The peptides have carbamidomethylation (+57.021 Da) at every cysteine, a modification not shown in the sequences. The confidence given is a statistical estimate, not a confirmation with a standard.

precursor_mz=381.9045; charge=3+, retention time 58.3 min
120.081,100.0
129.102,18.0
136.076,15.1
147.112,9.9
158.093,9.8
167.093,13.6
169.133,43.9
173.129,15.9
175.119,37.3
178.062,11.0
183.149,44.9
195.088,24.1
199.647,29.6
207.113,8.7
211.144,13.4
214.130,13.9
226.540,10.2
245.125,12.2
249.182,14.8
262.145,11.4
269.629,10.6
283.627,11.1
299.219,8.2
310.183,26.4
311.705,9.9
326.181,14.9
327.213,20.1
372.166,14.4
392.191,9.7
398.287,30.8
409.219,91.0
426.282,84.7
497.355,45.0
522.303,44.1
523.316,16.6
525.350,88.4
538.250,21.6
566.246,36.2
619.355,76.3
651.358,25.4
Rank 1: GRIVVPIFSR - high, 99%
Elemental formula: C53H90N16O12
Mass error: -0.6 ppm
Matched intensity: 67%
Bond coverage: 7 of 9
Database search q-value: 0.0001
From protein: Uncharacterized protein (Ferpe_1333, H9UD17)
Position in protein: 320-329
Protein's organism: Fervidobacterium pennivorans
Precursor neutral mass: 1142.692 Da
Residues whose order the peaks leave open: G1-R2, F8-S9
Labelled peaks:
y1 +R	175.119
y3 +FS	409.219
y4 +I	522.303
y5 +P	619.355
y5++	310.183
b2 +GR	214.130
b3 +I	327.213
b4 +V	426.282
b5 +V	525.350
b6++ +P	311.705
y1-NH3	158.093
y2-NH3	245.125
y3-NH3	392.191
a3	299.219
a4	398.287
a5	497.355
internal-PI-CO	183.149
internal-PI	211.144
imm(F)	120.081

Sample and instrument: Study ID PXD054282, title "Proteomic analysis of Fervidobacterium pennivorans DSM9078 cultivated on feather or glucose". The sample analysed here came from Fervidobacterium pennivorans DSM 9078. Conditions of this sample: strain: DSM 9078; genome: CP003260. The digesting enzyme was trypsin. Note that the instrument was Orbitrap Exploris 480.